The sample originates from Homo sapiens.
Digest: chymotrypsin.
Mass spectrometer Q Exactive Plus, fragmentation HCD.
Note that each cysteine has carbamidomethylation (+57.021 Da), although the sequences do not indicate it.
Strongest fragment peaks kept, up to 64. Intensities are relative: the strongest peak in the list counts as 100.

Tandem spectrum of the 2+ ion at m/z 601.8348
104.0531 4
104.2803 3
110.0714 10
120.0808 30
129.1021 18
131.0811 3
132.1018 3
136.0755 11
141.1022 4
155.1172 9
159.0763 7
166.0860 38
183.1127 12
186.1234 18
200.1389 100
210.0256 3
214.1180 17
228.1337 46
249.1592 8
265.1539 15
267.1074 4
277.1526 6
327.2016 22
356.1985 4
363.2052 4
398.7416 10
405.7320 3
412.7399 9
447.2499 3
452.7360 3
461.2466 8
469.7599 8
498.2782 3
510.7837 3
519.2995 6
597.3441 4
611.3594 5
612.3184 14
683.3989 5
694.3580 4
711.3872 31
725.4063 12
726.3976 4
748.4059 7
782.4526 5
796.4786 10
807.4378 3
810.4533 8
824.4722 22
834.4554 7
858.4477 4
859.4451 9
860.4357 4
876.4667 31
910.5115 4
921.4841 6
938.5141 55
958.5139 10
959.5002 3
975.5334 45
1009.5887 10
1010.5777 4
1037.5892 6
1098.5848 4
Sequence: NLVQRNVNVF (99%)
Modifications: none
Molecular formula: C53H87N17O15
Calculated monoisotopic mass: 1201.6568 Da
Mass error: -1.4 ppm
From protein: L-lactate dehydrogenase B chain (LDHB, P07195)
Protein positions: 109-118
Peak annotations:
y1	166.0860
y2	265.1539
y6	748.4059
y7	876.4667
y8	975.5334
b2	228.1337
b3	327.2016
b5	611.3594
b6	725.4063
b6++	363.2052
b7	824.4722
b7++	412.7399
b8	938.5141
b8++	469.7599
b9	1037.5892
b9++	519.2995
y7-NH3	859.4451
y8-NH3	958.5139
b7-NH3	807.4378
b8-NH3	921.4841
b9-NH3++	510.7837
a2	200.1389
a7	796.4786
a9	1009.5887
int. NV-CO	186.1234
int. NV	214.1180
int. VQRN	498.2782
Imm-F	120.0808